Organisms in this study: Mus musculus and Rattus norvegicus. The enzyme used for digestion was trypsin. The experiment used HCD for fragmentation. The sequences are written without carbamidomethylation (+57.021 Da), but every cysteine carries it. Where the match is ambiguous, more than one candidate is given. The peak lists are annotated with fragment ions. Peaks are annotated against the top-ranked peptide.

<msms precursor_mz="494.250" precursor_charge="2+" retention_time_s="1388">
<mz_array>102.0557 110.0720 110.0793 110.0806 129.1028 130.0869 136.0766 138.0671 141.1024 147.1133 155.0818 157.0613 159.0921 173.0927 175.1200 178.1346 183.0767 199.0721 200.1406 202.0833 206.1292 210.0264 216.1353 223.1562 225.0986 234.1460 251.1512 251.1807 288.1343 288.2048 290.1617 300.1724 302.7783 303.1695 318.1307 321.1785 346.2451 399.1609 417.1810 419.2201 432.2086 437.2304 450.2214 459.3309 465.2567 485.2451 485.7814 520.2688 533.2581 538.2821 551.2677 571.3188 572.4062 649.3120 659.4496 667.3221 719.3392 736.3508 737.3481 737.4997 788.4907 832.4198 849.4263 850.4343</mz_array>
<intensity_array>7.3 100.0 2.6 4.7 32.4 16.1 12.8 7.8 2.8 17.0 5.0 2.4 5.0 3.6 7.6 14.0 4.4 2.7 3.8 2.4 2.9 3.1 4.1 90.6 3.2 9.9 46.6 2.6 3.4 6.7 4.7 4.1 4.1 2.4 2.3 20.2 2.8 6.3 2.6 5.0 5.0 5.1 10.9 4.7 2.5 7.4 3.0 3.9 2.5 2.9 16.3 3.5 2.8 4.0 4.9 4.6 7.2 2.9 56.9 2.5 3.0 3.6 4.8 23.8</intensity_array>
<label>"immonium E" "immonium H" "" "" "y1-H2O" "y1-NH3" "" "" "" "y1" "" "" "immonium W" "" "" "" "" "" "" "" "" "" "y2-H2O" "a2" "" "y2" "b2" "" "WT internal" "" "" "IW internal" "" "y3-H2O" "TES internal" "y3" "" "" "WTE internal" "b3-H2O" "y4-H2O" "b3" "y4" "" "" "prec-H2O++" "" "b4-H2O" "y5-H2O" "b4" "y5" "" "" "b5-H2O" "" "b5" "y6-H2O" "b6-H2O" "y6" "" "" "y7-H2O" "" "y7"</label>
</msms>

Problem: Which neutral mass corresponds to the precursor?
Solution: Evaluating 2 × (m/z − 1.00728) gives 986.485 Da.

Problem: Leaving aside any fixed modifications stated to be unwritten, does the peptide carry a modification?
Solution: No modification to report.

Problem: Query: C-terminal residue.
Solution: Residue: lysine (K).

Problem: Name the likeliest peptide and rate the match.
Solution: HIWTESSK
Conf.: very strong

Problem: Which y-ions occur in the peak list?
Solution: y1, y2, y3, y4, y5, y6 and y7.